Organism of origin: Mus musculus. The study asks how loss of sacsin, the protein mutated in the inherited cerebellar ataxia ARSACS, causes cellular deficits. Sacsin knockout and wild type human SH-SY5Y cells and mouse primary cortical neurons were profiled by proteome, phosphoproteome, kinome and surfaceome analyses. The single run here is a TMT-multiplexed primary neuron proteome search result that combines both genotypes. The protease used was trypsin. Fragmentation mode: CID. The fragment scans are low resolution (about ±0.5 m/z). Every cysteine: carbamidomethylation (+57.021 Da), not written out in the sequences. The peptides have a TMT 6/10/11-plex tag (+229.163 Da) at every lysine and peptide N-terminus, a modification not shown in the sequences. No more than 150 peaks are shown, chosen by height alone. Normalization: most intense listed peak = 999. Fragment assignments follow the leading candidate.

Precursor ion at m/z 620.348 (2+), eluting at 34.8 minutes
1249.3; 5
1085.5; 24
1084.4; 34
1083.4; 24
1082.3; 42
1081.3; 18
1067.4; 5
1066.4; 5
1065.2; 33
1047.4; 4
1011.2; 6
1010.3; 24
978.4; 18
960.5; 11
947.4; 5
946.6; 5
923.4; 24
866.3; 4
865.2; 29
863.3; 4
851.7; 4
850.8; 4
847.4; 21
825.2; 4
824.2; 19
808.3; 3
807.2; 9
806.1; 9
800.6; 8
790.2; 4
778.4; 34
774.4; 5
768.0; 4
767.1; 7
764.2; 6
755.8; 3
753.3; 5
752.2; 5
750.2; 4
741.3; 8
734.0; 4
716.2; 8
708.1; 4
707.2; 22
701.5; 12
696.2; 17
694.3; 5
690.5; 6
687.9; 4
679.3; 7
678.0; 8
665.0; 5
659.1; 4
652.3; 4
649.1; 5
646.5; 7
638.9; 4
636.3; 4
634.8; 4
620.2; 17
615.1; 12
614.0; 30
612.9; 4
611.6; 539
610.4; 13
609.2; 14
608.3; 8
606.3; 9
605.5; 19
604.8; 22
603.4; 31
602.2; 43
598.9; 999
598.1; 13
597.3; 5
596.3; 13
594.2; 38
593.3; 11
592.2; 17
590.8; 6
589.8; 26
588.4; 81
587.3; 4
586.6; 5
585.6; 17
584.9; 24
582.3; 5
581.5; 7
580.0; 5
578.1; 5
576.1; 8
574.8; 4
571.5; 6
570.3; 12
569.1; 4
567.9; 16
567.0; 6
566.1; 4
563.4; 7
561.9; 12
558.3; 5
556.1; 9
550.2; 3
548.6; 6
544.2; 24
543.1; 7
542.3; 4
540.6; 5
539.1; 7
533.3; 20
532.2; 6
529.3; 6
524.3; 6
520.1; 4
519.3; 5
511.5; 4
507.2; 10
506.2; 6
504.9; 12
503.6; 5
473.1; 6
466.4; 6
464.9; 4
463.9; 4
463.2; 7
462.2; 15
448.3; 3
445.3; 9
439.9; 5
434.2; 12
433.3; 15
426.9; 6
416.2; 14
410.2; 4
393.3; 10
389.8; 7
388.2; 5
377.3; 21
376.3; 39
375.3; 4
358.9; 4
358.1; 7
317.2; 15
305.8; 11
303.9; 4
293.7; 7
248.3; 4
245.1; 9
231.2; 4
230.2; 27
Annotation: 923.4 -> y8, 544.2 -> b3 +SVQ, 707.2 -> b4 +Y, 778.4 -> b5 +A, 865.2 -> b6 +S, 847.4 -> b6-H2O, 611.6 -> precursor-H2O++, 708.1 -> b4 isotope, 866.3 -> b6 isotope
Sequences that fit:
* SVQYASLSR (prob. 99%)
PTMs: only the fixed ones
Elemental formula: C51[13C]4H91N14[15N]O17
Calculated monoisotopic mass: 1238.6822 Da
Intensity explained: 22%
Bond coverage: 5 of 8
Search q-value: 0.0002
Taxon: Mus musculus
Residues whose order the peaks leave open: V2-Q3, L7-R9